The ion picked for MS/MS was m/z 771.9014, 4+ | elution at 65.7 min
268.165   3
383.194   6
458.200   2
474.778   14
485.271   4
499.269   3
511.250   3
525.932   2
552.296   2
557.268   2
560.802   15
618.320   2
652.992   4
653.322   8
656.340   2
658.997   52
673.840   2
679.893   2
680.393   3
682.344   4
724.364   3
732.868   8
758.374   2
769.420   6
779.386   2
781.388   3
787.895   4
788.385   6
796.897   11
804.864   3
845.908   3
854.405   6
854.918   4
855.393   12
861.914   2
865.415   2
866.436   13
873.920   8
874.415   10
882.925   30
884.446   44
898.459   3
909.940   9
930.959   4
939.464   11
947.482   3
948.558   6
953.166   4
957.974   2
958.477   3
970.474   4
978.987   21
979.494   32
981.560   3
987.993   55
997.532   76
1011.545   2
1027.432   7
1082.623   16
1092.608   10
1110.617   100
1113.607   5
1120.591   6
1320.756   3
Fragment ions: b10 = 1110.617; b9 = 997.532; y18 2+ = 987.993; y18 3+ = 658.997; b8 = 884.446; y18-H2O 2+ isotope = 979.494; y16 2+ = 882.925; y18-H2O 2+ = 978.987; a10 = 1082.623; y10 2+ = 560.802; y8 2+ = 474.778; b8-H2O = 866.436; y17 2+ = 939.464; y14 2+ = 796.897; y16-NH3 2+ = 874.415; b10-H2O = 1092.608; y13 2+ = 732.868; y16-H2O 2+ = 873.920; b7 = 769.420; y10 = 1120.591; y14-NH3 2+ = 788.385; internal PLGD = 383.194; y15 2+ = 854.405; y12 2+ = 682.344; y14-H2O 2+ = 787.895; y17-NH3 2+ = 930.959; internal PLG = 268.165; b9 2+ = 499.269; b12 = 1320.756; internal PLGDQ = 511.250; y11 2+ = 618.320; internal RADD = 458.200
Potential peptides:
1) EVVVRADDLLPLGDQTQDGDFGSRLRGR, good, 90%
PTMs: none; Formula: C130H214N42O45; Intensity explained: 83%; Bonds covered: 13 of 27; Source protein: U4/U6.U5 tri-snRNP-associated protein 1 (SART1, O43290); Residues: 415-442; Protein's organism: Homo sapiens

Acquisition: Origin (species): Homo sapiens. Sample conditions: strain: U2OS; treatment: untreated; time: 0 h; extract: His10-SUMO-2 conjugate purification (denaturing). Protein cleavage by trypsin. Ion dissociation was performed by HCD.